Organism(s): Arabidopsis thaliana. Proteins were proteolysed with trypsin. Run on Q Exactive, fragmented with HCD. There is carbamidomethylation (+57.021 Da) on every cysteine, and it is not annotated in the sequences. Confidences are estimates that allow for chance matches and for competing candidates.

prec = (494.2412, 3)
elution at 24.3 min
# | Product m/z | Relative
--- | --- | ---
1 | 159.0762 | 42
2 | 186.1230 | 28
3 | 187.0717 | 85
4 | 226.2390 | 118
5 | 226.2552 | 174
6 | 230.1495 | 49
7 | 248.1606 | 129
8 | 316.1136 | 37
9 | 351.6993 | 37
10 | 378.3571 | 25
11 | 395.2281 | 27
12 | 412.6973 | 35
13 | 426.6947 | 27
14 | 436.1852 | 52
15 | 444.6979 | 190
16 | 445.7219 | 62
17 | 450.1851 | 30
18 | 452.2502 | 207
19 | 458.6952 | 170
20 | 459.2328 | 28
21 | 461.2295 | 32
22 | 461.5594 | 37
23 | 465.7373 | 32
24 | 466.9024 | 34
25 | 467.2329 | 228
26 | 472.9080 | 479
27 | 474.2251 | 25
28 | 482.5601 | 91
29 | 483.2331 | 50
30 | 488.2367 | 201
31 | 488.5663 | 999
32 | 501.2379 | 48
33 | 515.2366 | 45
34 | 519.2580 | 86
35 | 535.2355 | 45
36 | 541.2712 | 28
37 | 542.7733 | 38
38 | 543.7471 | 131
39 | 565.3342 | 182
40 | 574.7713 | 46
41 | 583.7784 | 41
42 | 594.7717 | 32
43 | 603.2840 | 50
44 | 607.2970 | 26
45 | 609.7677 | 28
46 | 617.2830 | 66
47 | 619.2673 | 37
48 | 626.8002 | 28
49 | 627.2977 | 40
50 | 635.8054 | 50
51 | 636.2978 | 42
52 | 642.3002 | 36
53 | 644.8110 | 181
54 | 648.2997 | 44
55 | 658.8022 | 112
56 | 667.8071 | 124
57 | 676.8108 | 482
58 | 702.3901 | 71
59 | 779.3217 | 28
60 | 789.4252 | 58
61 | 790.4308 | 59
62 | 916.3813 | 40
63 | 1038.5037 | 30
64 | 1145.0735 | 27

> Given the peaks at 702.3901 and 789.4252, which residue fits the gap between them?
It works out to 87.0351, which fits serine (S) (residue mass 87.0320).

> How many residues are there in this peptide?
The peptide has 13 residues.

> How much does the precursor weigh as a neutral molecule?
The neutral mass is 1479.702 Da, from (m/z − 1.00728) × 3.

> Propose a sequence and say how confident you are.
1) KGEETM[Oxidation]SHIGFTK [high]

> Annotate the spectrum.
159.08 -> internal GE-CO | 186.12 -> b2 | 187.07 -> internal GE | 230.15 -> y2-H2O | 248.16 -> y2 | 316.11 -> internal GEE | 351.70 -> y6++ | 395.23 -> y3 | 450.19 -> b8-NH3++ | 452.25 -> y4 | 458.70 -> b8++ | 472.91 -> precursor-CH4SO+++ | 488.24 -> precursor-H2O+++ | 488.57 -> precursor-NH3+++ | 515.24 -> b9++ | 519.26 -> y9++ | 535.24 -> b10-NH3++ | 543.75 -> b10++ | 565.33 -> y5 | 574.77 -> y10-H2O++ | 583.78 -> y10++ | 617.28 -> b11++ | 644.81 -> y12-CH4SO++ | 648.30 -> y11++ | 658.80 -> b12-H2O++ | 667.81 -> b12++ | 676.81 -> y12++ | 702.39 -> y6 | 779.32 -> b7 | 789.43 -> y7 | 790.43 -> y7 13C | 916.38 -> b8

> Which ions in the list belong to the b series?
b2, b7, b8, b9, b10, b11 and b12.

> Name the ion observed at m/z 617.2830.
It is b11++ at m/z 617.2830: the first 11 residues (KGEETMSHIGF), charge 2+.